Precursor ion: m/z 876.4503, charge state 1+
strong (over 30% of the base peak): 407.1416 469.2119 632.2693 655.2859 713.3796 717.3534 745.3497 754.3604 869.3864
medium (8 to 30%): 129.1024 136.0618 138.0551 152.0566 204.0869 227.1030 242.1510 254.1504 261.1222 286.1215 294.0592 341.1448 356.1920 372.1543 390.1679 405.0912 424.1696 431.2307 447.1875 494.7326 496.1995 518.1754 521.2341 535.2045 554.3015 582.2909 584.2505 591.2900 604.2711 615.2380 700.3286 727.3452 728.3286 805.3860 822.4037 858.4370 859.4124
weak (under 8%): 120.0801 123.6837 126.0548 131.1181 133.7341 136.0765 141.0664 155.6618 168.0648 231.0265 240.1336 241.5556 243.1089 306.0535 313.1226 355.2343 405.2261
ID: YPEGGQIL
Match confidence: fair, 80%
Close rivals: YPEGGQLL, speculative, 15%
Leucine and isoleucine cannot be told apart here.
Peak identities under the best match: 713.3796 y7, 261.1222 b2 +YP, 390.1679 b3 +E, 447.1875 b4 +G, 632.2693 b6 +GQ, 745.3497 b7 +I, 355.2343 y3-H2O, 615.2380 b6-NH3, 727.3452 b7-H2O, 728.3286 b7-NH3, 604.2711 a6, 717.3534 a7, 858.4370 precursor-H2O, 859.4124 precursor-NH3, 243.1089 int(GGQ), 341.1448 int(PEGG), 356.1920 int(GGQI), 582.2909 int(PEGGQI), 136.0765 Imm-Y

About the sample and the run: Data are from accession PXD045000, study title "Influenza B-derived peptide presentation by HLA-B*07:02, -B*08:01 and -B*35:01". This one is from Homo sapiens. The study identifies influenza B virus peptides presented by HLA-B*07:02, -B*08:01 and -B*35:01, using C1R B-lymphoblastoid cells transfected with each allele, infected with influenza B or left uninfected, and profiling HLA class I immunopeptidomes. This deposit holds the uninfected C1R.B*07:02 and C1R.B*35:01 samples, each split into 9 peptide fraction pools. Conditions of this sample: strain: C1R.B*35:01; material: B-lymphoblastoid cells; genotype: transfected with HLA-B*35:01; treatment: uninfected; extract: HLA class I peptides immunopurified with W6/32 antibody; fraction: pool 7. Keep in mind that nobody digested this sample with a protease before measuring it. The mass spectrometer was Q Exactive.